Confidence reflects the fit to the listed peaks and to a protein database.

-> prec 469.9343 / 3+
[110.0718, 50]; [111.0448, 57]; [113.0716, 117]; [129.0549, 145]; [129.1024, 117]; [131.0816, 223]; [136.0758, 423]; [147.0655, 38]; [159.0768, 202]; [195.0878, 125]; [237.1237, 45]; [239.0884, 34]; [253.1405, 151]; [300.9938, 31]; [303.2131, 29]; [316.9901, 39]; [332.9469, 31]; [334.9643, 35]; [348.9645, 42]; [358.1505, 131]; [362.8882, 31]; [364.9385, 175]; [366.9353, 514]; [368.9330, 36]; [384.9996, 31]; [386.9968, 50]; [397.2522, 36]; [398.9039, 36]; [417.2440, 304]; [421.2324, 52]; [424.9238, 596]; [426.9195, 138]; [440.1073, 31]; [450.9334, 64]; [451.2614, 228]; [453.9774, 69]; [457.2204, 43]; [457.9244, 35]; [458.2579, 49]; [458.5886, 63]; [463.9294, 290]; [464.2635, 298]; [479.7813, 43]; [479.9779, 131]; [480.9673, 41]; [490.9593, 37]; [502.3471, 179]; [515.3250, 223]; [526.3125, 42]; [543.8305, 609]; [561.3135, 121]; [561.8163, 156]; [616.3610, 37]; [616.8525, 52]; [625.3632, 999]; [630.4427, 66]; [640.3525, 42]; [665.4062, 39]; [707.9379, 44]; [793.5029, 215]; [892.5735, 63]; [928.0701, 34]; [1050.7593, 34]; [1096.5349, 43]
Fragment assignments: 303.2131 = y2 +RK | 502.3471 = y4 +AK | 630.4427 = y5 +K | 793.5029 = y6 +Y | 397.2522 = y6(2+) | 892.5735 = y7 +V | 515.3250 = y8(2+) +H | 543.8305 = y9(2+) +G | 362.8882 = y9(3+) | 625.3632 = y10(2+) +Y | 417.2440 = y10(3+) | 159.0768 = b2 +GT | 129.1024 = y1-H2O | 616.8525 = y10-NH3(2+) | 131.0816 = a2 | 463.9294 = parent-H2O(3+) | 464.2635 = parent-NH3(3+) | 195.0878 = int. GH | 358.1505 = int. YGH | 457.2204 = int. YGHV | 110.0718 = H immonium | 136.0758 = Y immonium
Shortlist:
  GTYGHVYKAKRK (confidence 99%)
Modifications: none | Molecular formula: C64H102N20O16 | Calculated mass: 1406.7783 Da | Precursor mass error: +2.0 ppm | Backbone bonds with an ion: 8 of 11 | Protein: Cyclin-dependent kinase 8 (CDK8, P49336)

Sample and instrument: The specimen is from Homo sapiens. enzyme=trypsin. The data were collected using HCD fragmentation.